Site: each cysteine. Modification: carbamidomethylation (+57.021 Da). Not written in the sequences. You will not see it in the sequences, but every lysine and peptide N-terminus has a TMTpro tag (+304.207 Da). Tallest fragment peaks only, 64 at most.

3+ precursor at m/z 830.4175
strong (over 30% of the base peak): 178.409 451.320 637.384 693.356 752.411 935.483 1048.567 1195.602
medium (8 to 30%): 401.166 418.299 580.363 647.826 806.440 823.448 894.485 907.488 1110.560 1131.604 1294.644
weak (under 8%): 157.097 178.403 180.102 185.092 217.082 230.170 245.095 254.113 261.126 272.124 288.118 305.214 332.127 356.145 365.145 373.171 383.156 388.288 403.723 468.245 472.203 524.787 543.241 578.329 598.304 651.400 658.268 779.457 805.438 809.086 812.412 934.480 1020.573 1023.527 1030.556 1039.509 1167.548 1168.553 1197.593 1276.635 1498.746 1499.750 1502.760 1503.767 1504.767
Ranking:
- LCDLEIM(ox)PSSEAADGEK, 0.99
Modified residues: oxidation on M7 | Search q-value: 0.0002 | From protein: GRIP and coiled-coil domain-containing protein 1 (GCC1, Q96CN9) | Position in protein: 459-475 | Taxon: Homo sapiens | Precursor neutral mass: 2488.231 Da
Marked peaks: y1+ 451.320; y2+ 580.363; y3+ 637.384; y4+ 752.411; y5+ 823.448; y6+ 894.485; y7+ 1023.527; y8+ 1110.560; y9+ 1197.593; y10+ 1294.644; y10++ 647.826; b1+ 418.299; b2+ 578.329; b3+ 693.356; b4+ 806.440; b5+ 935.483; b6+ 1048.567; b7+ 1195.602; y5-H2O+ 805.438; y10-H2O+ 1276.635; b6-H2O+ 1030.556; b7-CH4SO+ 1131.604; a5+ 907.488; a6+ 1020.573; p-CH4SO+++ 809.086; internal PS-CO 157.097; internal PS 185.092; internal SE 217.082; internal M(ox)P 245.095; internal PSS-H2O 254.113; internal IM(ox) 261.126; internal PSS 272.124; internal SEA 288.118; internal M(ox)PS 332.127; internal PSSE 401.166; internal PSSEA 472.203; internal PSSEAA 543.241; intact tag 305.214

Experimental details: Biological source: Homo sapiens. Experimental condition: strain: HCT116; material: cell lysate; extract: soluble fraction after 48-58 °C heat gradient; multiplexed treatments: water control, O-acetyl-ADP-ribose, ADP-ribose, nicotinamide, NAD, AMP (1 mM each). The enzyme used for digestion was trypsin. For these measurements the instrument was Orbitrap Fusion Lumos and fragmentation was done by HCD.